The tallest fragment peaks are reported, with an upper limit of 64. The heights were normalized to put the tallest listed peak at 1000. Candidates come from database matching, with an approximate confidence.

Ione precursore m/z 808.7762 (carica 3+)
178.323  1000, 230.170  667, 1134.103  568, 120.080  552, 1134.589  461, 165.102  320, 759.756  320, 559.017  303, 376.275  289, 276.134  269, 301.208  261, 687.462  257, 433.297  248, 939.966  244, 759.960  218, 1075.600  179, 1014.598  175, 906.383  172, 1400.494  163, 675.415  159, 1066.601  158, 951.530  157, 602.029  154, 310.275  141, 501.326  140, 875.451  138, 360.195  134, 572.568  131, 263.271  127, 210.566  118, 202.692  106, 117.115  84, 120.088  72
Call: FQESEERPK[+229.1629]LFEELGK[+229.1629]
How sure: 90%
PTMs: a TMT 6/10/11-plex tag on K9 and a TMT 6/10/11-plex tag on K16
Elemental formula: C104[13C]8H176N24[15N]2O33
Calculated monoisotopic mass: 2423.3102 Da
Error: -1.4 ppm
Share of listed intensity explained: 39%
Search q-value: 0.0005
Precursor neutral mass: 2423.307 Da
Residues whose order the peaks leave open: F1-Q2, E3-R7, P8-L10, F11-E12
Marked peaks: immonium F (120.080) | intact tag (230.170) | b2+ (276.134) | y1+ (376.275) | y2+ (433.297) | y4+ (675.415) | y9++ (759.960) | b12++ (875.451) | b7+ (906.383) | b13++ (939.966) | y6+ (951.530) | y14-NH3++ (1066.601)

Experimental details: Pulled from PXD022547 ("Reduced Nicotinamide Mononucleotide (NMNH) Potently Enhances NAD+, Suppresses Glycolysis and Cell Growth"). Biological source: Homo sapiens. Protease used: trypsin. Instrument: Orbitrap Fusion Lumos; fragmentation: HCD.